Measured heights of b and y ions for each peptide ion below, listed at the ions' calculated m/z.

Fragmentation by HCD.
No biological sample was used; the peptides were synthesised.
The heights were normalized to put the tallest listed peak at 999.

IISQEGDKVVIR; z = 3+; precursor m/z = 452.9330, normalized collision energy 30
175.119	77	y1
227.175	77	b2
288.203	30	y2
387.271	56	y3
393.745	25	y7^2+
458.267	61	y8^2+
486.340	45	y4
522.296	47	y9^2+
565.812	999	y10^2+
571.309	71	b5
614.435	46	y5
622.354	310	y11^2+
729.462	44	y6
786.483	106	y7
915.526	146	y8

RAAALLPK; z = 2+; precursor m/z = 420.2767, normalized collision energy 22
147.113	24	y1
244.166	683	y2
298.698	15	b6^2+
347.224	11	b7^2+
357.250	25	y3
370.220	8	b4
483.304	120	b5
596.388	999	b6
683.445	10	y7

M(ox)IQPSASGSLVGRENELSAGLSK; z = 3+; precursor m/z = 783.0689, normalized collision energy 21
147.113	3	y1
261.127	210	b2
389.185	361	b3
404.250	4	y4
486.238	4	b4
562.320	4	y6
573.270	6	b5
630.831	20	y12^2+
644.307	9	b6
675.404	6	y7
680.365	14	y13^2+
715.359	3	b14^2+
731.339	5	b7
736.907	3	y14^2+
772.380	7	b15^2+
780.423	4	y15^2+
808.934	27	y16^2+
852.450	47	y17^2+
887.968	20	y18^2+
893.444	3	b17^2+
918.489	4	y9
931.484	32	y19^2+
980.011	999	y20^2+
988.477	6	b10
1000.989	4	b20^2+
1044.040	280	y21^2+
1100.582	16	y22^2+

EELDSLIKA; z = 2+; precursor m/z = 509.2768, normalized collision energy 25
218.150	999	y2
259.092	286	b2
331.234	319	y3
372.177	18	b3
380.234	229	y7^2+
444.318	186	y4
487.203	20	b4
531.350	570	y5
646.377	928	y6
687.320	60	b6
759.461	723	y7
800.404	41	b7
888.504	40	y8

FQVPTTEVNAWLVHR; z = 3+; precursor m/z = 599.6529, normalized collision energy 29
175.119	66	y1
206.127	3	y3^2+
262.669	4	y4^2+
276.134	999	b2
312.178	101	y2
355.708	12	y5^2+
375.203	158	b3
391.227	6	y6^2+
411.246	99	y3
448.248	13	y7^2+
472.255	2	b4
497.783	15	y8^2+
524.330	107	y4
562.304	11	y9^2+
573.303	3	b5
612.828	63	y10^2+
663.352	54	y11^2+
674.351	3	b6
710.410	123	y5
711.878	825	y12^2+
761.412	286	y13^2+
781.447	68	y6
803.393	19	b7
895.490	136	y7
902.462	6	b8
994.558	58	y8
1016.505	2	b9
1087.542	7	b10
1123.601	34	y9
1224.648	50	y10
1325.696	25	y11
1422.749	6	y12

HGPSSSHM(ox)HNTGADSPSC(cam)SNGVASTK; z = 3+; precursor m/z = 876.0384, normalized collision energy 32
147.113	172	y1
195.088	999	b2
248.160	216	y2
335.193	295	y3
406.230	401	y4
487.698	167	b9^2+
544.720	370	b10^2+
554.259	376	y11^2+
595.244	129	b11^2+
623.755	189	b12^2+
659.273	192	b13^2+
716.787	501	b14^2+
760.303	268	b15^2+
763.394	170	y8
837.331	279	b8
923.425	161	y9
932.360	133	b18^2+
1010.457	186	y10
1061.409	189	b21^2+
1107.510	795	y11
1110.943	129	b22^2+
1194.542	463	y12
1216.514	134	y24^2+
1245.024	164	y25^2+
1437.627	119	y15
1538.675	290	y16

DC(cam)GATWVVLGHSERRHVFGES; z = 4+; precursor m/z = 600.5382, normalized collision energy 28
106.050	316	y1
276.065	319	b2
333.086	78	b3
404.123	39	b4
494.260	30	y8^2+
504.255	58	y13^3+
537.278	148	y14^3+
570.301	131	y15^3+
632.327	136	y16^3+
666.010	147	y17^3+
670.826	96	y11^2+
689.689	90	y18^3+
691.250	85	b6
699.337	556	y12^2+
708.696	462	y19^3+
755.879	742	y13^2+
790.319	85	b7
805.413	999	y14^2+
854.948	545	y15^2+
947.987	155	y16^2+
998.511	48	y17^2+

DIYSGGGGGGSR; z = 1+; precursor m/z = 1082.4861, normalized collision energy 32
175.119	123	y1
376.194	46	y4
392.182	44	b3
604.280	69	y8
650.278	45	b7
691.312	59	y9
854.375	45	y10
967.459	999	y11

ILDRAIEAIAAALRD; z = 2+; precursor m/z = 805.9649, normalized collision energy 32
134.045	24	y1
227.175	69	b2
290.146	54	y2
342.202	30	b3
403.230	36	y3
441.756	50	b8^2+
474.267	49	y4
498.298	243	b9^2+
498.303	243	b4
533.816	155	b10^2+
545.304	70	y5
569.335	136	b11^2+
569.341	136	b5
604.854	34	b12^2+
616.341	126	y6
635.367	999	y12^2+
682.425	33	b6
692.881	105	y13^2+
729.425	89	y7
739.446	639	b14^2+
749.423	42	y14^2+
800.462	300	y8
811.467	178	b7
882.504	110	b8
929.505	199	y9
995.588	124	b9
1042.589	132	y10
1066.625	88	b10
1113.626	228	y11
1137.663	118	b11
1208.700	143	b12
1321.784	49	b13

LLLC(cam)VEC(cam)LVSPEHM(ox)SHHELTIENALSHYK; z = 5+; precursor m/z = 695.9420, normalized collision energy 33
147.113	166	y1
227.175	999	b2
240.134	79	y6^3+
267.637	41	y4^2+
310.176	215	y2
324.179	53	y5^2+
340.259	132	b3
416.719	55	y7^2+
447.235	183	y3
500.290	98	b4
534.267	472	y4
588.306	54	y10^2+
599.359	66	b5
647.351	361	y5
718.388	200	y6
728.401	70	b6
763.695	243	y19^3+
777.899	95	y13^2+
792.706	312	y20^3+
825.729	73	y21^3+
832.431	343	y7
863.424	92	y22^3+
888.432	180	b7
889.945	73	y15^2+
959.781	78	y24^3+
961.452	265	b16^2+
961.474	265	y8
963.462	58	y16^2+
1074.558	93	y9
1145.039	120	y19^2+
1175.605	121	y10
1188.556	184	y20^2+
1288.690	81	y11

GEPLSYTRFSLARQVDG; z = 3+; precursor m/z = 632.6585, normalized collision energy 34
187.071	96	b2
191.066	41	y2
284.124	23	b3
290.135	6	y3
574.294	13	y5
574.812	14	y10^2+
625.336	50	y11^2+
645.331	25	y6
706.868	121	y12^2+
750.384	999	y13^2+
758.416	12	y7
806.926	521	y14^2+
845.448	26	y8
855.452	555	y15^2+
992.516	30	y9

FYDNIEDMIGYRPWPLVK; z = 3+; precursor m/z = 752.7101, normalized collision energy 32
147.113	615	y1
246.181	546	y2
311.139	502	b2
426.166	267	b3
456.318	599	y4
540.209	150	b4
558.322	143	y9^2+
614.864	114	y10^2+
680.384	265	y11^2+
737.897	378	y12^2+
739.450	155	y6
802.419	999	y13^2+
858.961	298	y14^2+
895.551	164	y7
915.982	350	y15^2+
973.496	879	y16^2+
1028.403	33	b8
1055.027	176	y17^2+
1055.509	286	b17^2+
1058.615	102	y8
1115.636	806	y9
1228.720	251	y10
1359.761	195	y11
1474.787	268	y12
1603.830	193	y13

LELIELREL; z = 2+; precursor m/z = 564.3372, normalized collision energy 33
132.102	15	y1
243.134	978	b2
261.145	7	y2
356.218	237	b3
386.732	15	y6^2+
417.246	99	y3
443.274	6	y7^2+
469.302	14	b4
530.330	364	y4
598.345	5	b5
659.372	821	y5
772.456	744	y6
867.530	30	b7
885.540	999	y7
996.572	58	b8
1014.583	233	y8

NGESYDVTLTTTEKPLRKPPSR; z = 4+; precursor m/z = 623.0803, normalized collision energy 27
172.072	318	b2
175.119	42	y1
301.114	352	b3
388.146	58	b4
475.798	56	y8^2+
504.295	69	y13^3+
539.846	79	y9^2+
541.990	136	y14^3+
575.672	372	y15^3+
604.367	55	y10^2+
608.695	271	y16^3+
647.037	610	y17^3+
654.891	146	y11^2+
701.392	410	y18^3+
705.415	263	y12^2+
730.402	999	y19^3+
755.939	738	y13^2+
773.417	194	y20^3+
792.424	262	y21^3+
812.481	266	y14^2+
863.005	526	y15^2+
912.539	64	y16^2+
970.052	149	y17^2+